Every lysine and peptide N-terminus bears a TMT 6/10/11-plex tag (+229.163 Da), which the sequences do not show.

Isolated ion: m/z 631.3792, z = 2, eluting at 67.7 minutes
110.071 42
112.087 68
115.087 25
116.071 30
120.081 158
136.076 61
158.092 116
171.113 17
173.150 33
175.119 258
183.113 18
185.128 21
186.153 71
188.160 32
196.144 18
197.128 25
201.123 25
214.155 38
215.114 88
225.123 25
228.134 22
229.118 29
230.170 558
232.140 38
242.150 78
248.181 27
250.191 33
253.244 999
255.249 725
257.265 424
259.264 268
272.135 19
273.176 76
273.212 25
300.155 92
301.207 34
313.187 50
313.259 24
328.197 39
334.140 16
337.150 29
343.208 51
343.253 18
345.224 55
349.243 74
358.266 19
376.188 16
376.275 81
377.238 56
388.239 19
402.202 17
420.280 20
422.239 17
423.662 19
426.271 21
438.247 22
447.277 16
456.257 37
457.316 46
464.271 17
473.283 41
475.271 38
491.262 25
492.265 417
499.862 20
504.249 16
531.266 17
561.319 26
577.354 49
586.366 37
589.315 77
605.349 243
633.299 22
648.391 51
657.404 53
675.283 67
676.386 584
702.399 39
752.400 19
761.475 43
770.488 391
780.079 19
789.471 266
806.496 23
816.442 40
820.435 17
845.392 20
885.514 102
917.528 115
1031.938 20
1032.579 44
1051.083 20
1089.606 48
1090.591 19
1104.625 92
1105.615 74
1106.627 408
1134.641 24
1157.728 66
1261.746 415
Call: FDLAIQLGR (0.99)
Mods: only the fixed ones; Monoisotopic mass: 1260.7393 Da; Matched intensity: 48%; Neutral mass: 1260.744 Da
Fragment annotation:
| m/z | ion |
|---|---|
| 676.39 | b4 |
| 230.17 | tag ion |
| 492.27 | b2 |
| 1261.75 | p |
| 770.49 | y7 |
| 789.47 | b5 |
| 175.12 | y1 |
| 605.35 | b3 |
| 120.08 | immonium F |
| 158.09 | y1-NH3 |
| 917.53 | b6 |
| 885.51 | y8 |
| 300.16 | int(DLA) |
| 215.11 | y2-NH3 |
| 349.24 | a1 |
| 112.09 | immonium R-NH3 |
| 377.24 | b1 |
| 345.22 | y3 |
| 657.40 | y6 |
| 648.39 | a4 |
| 313.19 | int(AIQ) |
| 577.35 | a3 |
| 761.48 | a5 |
| 473.28 | y4 |
| 328.20 | y3-NH3 |
| 232.14 | y2 |
| 456.26 | y4-NH3 |
| 586.37 | y5 |
| 426.27 | int(LAIQ) |
| 464.27 | a2 |

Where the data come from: The analysed material came from Lathyrus oleraceus subsp. oleraceus. Sample conditions: material: seed protein isolate. The protein sample was treated with trypsin for digestion. MS used: Q Exactive.